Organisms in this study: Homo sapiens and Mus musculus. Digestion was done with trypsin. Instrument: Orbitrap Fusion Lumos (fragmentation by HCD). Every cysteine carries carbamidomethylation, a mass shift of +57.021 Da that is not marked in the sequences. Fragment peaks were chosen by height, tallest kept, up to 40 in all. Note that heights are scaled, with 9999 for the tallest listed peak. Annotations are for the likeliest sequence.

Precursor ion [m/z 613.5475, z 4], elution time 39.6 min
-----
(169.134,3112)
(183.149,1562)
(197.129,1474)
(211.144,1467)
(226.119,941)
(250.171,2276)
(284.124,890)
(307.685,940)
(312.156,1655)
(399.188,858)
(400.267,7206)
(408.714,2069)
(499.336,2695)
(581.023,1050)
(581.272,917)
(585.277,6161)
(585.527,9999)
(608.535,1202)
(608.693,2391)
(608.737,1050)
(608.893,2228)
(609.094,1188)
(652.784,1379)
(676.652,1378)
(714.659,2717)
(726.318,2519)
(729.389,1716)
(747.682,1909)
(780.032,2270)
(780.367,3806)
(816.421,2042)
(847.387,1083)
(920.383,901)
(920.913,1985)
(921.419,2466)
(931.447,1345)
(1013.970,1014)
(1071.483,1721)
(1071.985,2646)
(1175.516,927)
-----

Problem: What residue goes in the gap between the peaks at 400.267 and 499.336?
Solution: Observed 99.069, residue mass 99.068, matched to valine (V).

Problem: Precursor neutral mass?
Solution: By the relation M = (m/z − 1.00728) × 4, M is 2450.161 Da.

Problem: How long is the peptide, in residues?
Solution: Peptide length = 21 residues.

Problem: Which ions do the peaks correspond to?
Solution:
y3 +PRK 400.267
y4 +V 499.336
y4²⁺ 250.171
y5²⁺ +D 307.685
y6 +D 729.389
y7 +S 816.421
y7²⁺ 408.714
y8 +D 931.447
y10 +DE 1175.516
y11²⁺ +E 652.784
y12²⁺ +F 726.318
y14²⁺ +NK 847.387
y15²⁺ +F 920.913
y17²⁺ +SV 1013.970
y18²⁺ +D 1071.483
y18³⁺ 714.659
y19³⁺ +V 747.682
y20³⁺ +P 780.032
y20⁴⁺ 585.277
b2 +LP 211.144
a2 183.149
internal PV-CO 169.134
internal PV 197.129
internal PVD 312.156
internal PVDS 399.188
y20⁴⁺+i 585.527
y20³⁺+i 780.367
y15²⁺+i 921.419
y18²⁺+i 1071.985

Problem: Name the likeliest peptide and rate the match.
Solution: LPVDSVFNKFEDEDSDDVPRK [99%]